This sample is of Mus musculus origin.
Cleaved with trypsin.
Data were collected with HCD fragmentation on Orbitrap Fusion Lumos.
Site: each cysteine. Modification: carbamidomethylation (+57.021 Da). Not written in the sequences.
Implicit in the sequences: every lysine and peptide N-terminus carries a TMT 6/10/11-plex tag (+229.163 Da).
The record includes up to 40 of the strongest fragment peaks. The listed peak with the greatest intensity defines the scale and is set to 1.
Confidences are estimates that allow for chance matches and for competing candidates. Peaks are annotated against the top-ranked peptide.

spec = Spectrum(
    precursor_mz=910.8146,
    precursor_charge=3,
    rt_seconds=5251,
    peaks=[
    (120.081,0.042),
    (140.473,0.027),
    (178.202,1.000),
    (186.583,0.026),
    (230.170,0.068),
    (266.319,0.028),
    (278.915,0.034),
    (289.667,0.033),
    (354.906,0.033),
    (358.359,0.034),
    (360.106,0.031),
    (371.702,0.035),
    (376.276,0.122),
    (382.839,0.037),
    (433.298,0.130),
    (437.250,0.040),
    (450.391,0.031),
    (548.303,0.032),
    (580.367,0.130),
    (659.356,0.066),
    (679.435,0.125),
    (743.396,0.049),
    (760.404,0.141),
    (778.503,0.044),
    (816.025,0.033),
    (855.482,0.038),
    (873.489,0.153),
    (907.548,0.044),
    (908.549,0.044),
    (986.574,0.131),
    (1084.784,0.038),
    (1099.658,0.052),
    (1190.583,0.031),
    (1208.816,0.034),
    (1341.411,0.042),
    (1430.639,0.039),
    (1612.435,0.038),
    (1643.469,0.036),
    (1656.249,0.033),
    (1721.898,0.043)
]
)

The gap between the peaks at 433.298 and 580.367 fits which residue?
The distance between the peaks is 147.069, which fits the residue mass of phenylalanine (F), 147.068.

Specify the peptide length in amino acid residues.
A total of 21 residues.

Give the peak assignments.
  376.276 y1+
  433.298 y2+
  580.367 y3+
  679.435 y4+
  778.503 y5+
  907.548 y6+
  659.356 b5+
  760.404 b6+
  873.489 b7+
  986.574 b8+
  1099.658 b9+
  855.482 b7-H2O+
  360.106 internal DED
  120.081 imm(F)
  230.170 cleaved tag
  908.549 y6+ isotope

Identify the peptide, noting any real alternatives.
1) GSADVTIIISDEDFMEVVFGK	near certain, 99%

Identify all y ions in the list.
y1, y2, y3, y4, y5 and y6.

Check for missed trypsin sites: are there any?
There are none.

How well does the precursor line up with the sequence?
Computed m/z 910.8153, giving -0.7 ppm error.